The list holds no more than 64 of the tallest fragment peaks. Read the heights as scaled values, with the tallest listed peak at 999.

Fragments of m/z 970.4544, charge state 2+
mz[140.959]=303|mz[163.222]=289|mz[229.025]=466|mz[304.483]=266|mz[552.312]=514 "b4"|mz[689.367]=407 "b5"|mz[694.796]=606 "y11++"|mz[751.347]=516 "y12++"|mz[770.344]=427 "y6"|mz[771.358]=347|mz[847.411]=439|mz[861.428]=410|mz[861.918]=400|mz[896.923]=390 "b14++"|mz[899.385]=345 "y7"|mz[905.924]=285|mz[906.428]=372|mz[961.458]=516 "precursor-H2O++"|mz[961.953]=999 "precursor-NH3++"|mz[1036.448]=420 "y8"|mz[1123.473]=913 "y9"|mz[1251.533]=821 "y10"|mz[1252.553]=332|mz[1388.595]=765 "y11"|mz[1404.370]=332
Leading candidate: KYFLHQSHEEREHAE
Match probability: 99%
Lower-ranked matches: -
Formula: C85H122N26O27
Bond coverage: 8 of 14
Organism: Homo sapiens
Observed mass: 1938.894 Da
Order not shown by the fragments: K1-F3, E10-A14

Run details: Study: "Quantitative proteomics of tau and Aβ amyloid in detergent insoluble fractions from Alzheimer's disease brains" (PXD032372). organism=Homo sapiens. Sample conditions: material: frontal cortex; clinical group: Alzheimer's disease. Digestion of the proteins employed Lys-N. Mass spectrometer: Orbitrap Eclipse. Fragmentation method: HCD.